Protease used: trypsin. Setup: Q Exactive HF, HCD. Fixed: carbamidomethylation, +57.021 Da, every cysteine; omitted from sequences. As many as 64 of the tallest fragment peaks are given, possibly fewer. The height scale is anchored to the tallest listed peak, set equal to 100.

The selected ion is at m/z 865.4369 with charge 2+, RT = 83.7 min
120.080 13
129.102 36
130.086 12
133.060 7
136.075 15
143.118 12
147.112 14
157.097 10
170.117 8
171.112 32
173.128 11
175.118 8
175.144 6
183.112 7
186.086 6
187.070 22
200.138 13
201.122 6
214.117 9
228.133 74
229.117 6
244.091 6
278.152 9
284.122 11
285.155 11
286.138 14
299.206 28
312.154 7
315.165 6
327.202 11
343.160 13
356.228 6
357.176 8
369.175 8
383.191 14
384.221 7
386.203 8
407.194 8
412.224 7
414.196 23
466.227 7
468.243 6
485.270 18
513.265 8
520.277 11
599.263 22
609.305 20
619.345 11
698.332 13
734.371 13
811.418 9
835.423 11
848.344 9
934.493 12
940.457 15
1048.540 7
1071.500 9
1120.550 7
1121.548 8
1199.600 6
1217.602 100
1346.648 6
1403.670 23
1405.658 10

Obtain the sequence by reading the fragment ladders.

With m/z 865.4369 and charge 2+, the precursor has a neutral mass of 1728.859 Da.

y-ion series, C-terminus onward, starting at 19.018 (water plus a proton):
y1 147.112: +128.094 = K
y2 278.152: +131.040 = M
y3 407.194: +129.042 = E
y4 520.277: +113.083 = L/I
y5 619.345: +99.068 = V
y6 734.371: +115.026 = D
y7 835.423: +101.052 = T
y8 934.493: +99.070 = V
y10 1120.550: +186.057 = tentatively A + D, or E + G, order unknown
y11 1217.602: +97.052 = P
y12 1346.648: +129.046 = E
y13 1403.670: +57.022 = G
Remaining mass between the last y ion and MH+: 326.20 = residues not identified by this step

For the b series, read from the N-terminus and start from a proton (1.007):
b2 171.112: +170.105 = tentatively A + V, or G + L/I, order unknown
b3 228.133: +57.021 = G
b4 327.202: +99.069 = V
b5 384.221: +57.019 = G
b6 513.265: +129.044 = E

Together the steps give {170.105}GVGEP{186.057}VTDVLEMK, with each open stretch written as its mass. L stands for leucine or isoleucine, which have the same mass.

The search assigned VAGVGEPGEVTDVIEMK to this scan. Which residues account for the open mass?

VA weighs 170.106, for the gap of 170.105.
GE weighs 186.064, for the gap of 186.057.
Calculated mass 1728.860 Da; observed 1728.859 Da.

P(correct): 0.99
Identified fragments: 129.102 = y1-18, 130.086 = y1-17, 143.118 = a2, 147.112 = y1, 157.097 = internal GV, 171.112 = b2, 173.128 = internal VT-28, 183.112 = internal VT-18, 187.070 = internal GE, 200.138 = a3, 201.122 = internal VT, 214.117 = internal GVG, 228.133 = b3, 229.117 = internal EV, 278.152 = y2, 284.122 = internal GEP, 285.155 = internal AGVG, 286.138 = internal VGE, 299.206 = a4, 327.202 = b4, 343.160 = internal GVGE, 356.228 = a5, 383.191 = internal VGEP, 384.221 = b5, 407.194 = y3, 485.270 = a6, 513.265 = b6, 520.277 = y4, 599.263 = internal PGEVTD, 609.305 = y11^2+, 619.345 = y5, 734.371 = y6, 835.423 = y7, 934.493 = y8, 1120.550 = y10, 1121.548 = y10 M+1, 1199.600 = y11-18, 1217.602 = y11, 1346.648 = y12, 1403.670 = y13